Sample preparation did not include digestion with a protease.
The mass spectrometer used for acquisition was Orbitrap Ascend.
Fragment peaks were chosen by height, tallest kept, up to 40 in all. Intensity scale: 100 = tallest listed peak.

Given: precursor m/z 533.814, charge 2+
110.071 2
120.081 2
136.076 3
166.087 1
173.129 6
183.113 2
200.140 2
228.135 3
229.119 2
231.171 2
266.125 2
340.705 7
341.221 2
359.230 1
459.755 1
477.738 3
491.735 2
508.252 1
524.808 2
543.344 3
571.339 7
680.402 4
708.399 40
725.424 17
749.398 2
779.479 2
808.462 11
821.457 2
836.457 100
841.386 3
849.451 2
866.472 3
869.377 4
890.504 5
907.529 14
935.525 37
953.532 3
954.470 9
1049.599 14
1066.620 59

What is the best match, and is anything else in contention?
1. MRLGLHQVL - confident, 99%

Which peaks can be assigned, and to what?
110.071	imm(H)
200.140	int QV-CO
228.135	int QV
231.171	y2
266.125	int HQ
341.221	y3-H2O
359.230	y3
459.755	b8-NH3^2
524.808	precursor-H2O^2
543.344	a5
571.339	b5
680.402	a6
708.399	b6
779.479	y7
808.462	a7
836.457	b7
907.529	a8
935.525	b8
1066.620	precursor

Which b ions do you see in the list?
b5, b6, b7 and b8.